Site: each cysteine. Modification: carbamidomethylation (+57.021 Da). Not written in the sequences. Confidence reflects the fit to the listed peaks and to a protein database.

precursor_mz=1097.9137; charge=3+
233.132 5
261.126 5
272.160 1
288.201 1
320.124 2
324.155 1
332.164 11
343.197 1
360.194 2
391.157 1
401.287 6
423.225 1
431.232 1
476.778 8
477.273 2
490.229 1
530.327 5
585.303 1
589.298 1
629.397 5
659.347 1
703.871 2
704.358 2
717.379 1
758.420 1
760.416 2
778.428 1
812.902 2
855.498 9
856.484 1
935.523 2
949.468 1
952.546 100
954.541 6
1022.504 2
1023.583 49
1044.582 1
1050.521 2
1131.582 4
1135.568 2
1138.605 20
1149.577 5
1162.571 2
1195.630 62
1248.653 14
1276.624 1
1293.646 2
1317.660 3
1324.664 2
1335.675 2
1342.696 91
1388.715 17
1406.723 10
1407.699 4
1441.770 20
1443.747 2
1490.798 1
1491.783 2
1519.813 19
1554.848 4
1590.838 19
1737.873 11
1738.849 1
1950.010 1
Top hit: ILEDNNIHTVVSAIAM[+15.9949]LVFGDAPPEVELIR, 0.99
Formula: C147H239N37O46S | Precursor error: -0.8 ppm | Residues the ladder does not order: I1-H8, P24-E25, I29-R30
Peak identities: internal-M[+15.9949]L-CO (233.132) | internal-M[+15.9949]L (261.126) | internal-SAI (272.160) | y2 (288.201) | internal-FGD (320.124) | internal-PPE (324.155) | internal-IAM[+15.9949] (332.164) | internal-SAIA (343.197) | internal-M[+15.9949]LV (360.194) | internal-FGDA (391.157) | y3 (401.287) | internal-PPEV (423.225) | internal-AM[+15.9949]LV (431.232) | y8++ (476.778) | y4 (530.327) | y5 (629.397) | b12-H2O++ (659.347) | b13++ (703.871) | b14++ (760.416) | y7 (855.498) | y8-NH3 (935.523) | b8 (949.468) | y8 (952.546) | y9 (1023.583) | b9 (1050.521) | b10-H2O (1131.582) | y10 (1138.605) | b10 (1149.577) | y11 (1195.630) | b11 (1248.653) | b12-H2O (1317.660) | y12-H2O (1324.664) | b12 (1335.675) | y12 (1342.696) | b13-H2O (1388.715) | b13 (1406.723) | y13 (1441.770) | b14 (1519.813) | y14 (1554.848) | b15 (1590.838) | b16 (1737.873) | b18 (1950.010)

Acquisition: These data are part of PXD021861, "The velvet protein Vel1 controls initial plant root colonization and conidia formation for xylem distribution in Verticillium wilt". Origin (species): Verticillium dahliae JR2. The study characterises the four velvet proteins of the plant-pathogenic fungus Verticillium dahliae (Vel1, Vel2, Vel3, Vos1) in development, secondary metabolism and tomato infection. For the proteomics part, GFP-tagged velvet proteins were affinity-purified from vegetative mycelium with GFP-Trap beads and compared with free GFP and wild-type controls to find interaction partners. The sample: strain: JR2; material: mycelium; medium: potato dextrose medium; time: 72 h growth; extract: GFP-Trap affinity pull-down. Peptides were generated by digestion with trypsin. Data were collected on Q Exactive HF. The software merged each recognised isotope cluster into one peak at charge 1.